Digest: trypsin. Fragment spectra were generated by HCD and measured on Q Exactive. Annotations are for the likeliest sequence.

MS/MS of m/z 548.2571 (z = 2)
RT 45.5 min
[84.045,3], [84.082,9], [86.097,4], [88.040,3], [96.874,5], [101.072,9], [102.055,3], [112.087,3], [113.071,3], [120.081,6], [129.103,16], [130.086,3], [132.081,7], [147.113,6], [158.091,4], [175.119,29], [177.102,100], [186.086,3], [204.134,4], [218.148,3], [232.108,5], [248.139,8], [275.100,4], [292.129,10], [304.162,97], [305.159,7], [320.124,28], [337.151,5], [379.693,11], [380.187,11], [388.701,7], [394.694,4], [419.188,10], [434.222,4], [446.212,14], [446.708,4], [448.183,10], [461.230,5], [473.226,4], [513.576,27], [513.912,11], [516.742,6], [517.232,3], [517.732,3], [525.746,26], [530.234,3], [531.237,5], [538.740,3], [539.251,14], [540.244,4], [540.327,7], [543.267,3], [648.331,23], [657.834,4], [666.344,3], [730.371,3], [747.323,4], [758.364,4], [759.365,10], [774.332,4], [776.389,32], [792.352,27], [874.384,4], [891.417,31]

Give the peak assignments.
175.119 = y1; 304.162 = y2; 419.188 = y3; 648.331 = y5; 776.389 = y6; 388.701 = y6++; 891.417 = y7; 446.212 = y7++; 320.124 = b2; 448.183 = b3; 792.352 = b6; 158.091 = y1-NH3; 759.365 = y6-NH3; 379.693 = y6-H2O++; 380.187 = y6-NH3++; 874.384 = y7-NH3; 177.102 = a1; 292.129 = a2; 539.251 = parent-H2O++; 84.045 = E-H2O immonium; 84.082 = K-NH3 immonium; 88.040 = D immonium; 101.072 = Q immonium; 102.055 = E immonium; 112.087 = R-NH3 immonium; 120.081 = F immonium

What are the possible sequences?
[Carbamidomethyl]-FDQTKDER (fairly confident, 85%); or none of these (doubtful, 15%)

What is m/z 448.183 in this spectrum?
mz=448.183; ion=b3; description=the first 3 residues (FDQ), charge 1+

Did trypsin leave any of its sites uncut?
1; cleavage was missed after K5.

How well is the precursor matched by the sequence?
The calculated value is m/z 548.2569, and the resulting error is +0.4 ppm.

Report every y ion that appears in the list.
y1, y2, y3, y5, y6 and y7.